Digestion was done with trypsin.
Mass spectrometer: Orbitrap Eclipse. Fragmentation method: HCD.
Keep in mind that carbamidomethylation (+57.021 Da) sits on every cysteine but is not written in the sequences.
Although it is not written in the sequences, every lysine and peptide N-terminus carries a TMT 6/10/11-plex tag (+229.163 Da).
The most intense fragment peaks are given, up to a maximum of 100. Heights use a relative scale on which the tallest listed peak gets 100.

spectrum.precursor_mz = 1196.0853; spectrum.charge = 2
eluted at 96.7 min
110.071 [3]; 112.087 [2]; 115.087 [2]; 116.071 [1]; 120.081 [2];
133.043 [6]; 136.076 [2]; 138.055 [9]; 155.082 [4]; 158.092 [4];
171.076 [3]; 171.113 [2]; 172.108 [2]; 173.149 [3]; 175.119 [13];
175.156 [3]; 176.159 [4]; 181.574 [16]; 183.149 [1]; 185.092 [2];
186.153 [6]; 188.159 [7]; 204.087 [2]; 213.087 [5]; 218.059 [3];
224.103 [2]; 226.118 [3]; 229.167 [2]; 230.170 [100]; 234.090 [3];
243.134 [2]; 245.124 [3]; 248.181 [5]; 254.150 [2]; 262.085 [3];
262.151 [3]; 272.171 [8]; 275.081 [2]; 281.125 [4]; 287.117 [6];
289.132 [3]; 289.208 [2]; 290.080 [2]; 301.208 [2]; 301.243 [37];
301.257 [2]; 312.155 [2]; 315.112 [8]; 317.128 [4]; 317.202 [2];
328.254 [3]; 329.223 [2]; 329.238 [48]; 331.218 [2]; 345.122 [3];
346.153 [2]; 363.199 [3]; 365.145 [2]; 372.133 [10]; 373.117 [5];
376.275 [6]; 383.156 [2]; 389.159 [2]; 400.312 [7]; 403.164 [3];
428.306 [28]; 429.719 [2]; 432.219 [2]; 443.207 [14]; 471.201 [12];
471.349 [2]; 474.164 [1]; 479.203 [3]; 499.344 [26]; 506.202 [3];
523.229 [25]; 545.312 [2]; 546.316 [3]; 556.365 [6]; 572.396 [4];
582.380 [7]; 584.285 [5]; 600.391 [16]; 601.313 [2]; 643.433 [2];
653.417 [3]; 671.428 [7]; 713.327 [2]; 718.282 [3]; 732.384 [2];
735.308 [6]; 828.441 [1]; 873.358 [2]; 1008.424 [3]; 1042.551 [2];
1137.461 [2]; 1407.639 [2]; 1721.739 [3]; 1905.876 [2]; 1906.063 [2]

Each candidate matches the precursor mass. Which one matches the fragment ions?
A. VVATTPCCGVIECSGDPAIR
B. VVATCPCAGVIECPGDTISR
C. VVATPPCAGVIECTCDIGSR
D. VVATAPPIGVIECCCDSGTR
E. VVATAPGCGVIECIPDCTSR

E, peptide VVATAPGCGVIECIPDCTSR.

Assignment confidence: 99%
Ions assigned: 112.09 imm(R-17); 133.04 imm(C(cam)); 155.08 int PG; 158.09 y1-17; 171.11 int VA; 175.12 y1; 185.09 int PD-28; 213.09 int PD; 218.06 int GC; 226.12 int APG; 230.17 intact tag; 234.09 int CT-28; 243.13 int IE; 245.12 y2-17; 262.09 int CT; 262.15 y2; 275.08 int GCG; 290.08 int EC; 301.24 a1; 315.11 int PGC; 317.13 int CGV; 329.24 b1; 363.20 y3; 372.13 int PGCG; 373.12 int PDC; 400.31 a2; 403.16 int IEC; 428.31 b2; 471.20 int PGCGV; 471.35 a3; 474.16 int PDCT; 499.34 b3; 506.20 y4-17; 523.23 y4; 572.40 a4; 582.38 b4-18; 584.29 int PGCGVI; 600.39 b4; 643.43 a5; 653.42 b5-18; 671.43 b5; 718.28 y6-17; 735.31 y6; 1008.42 y8; 1042.55 b9; 1137.46 y9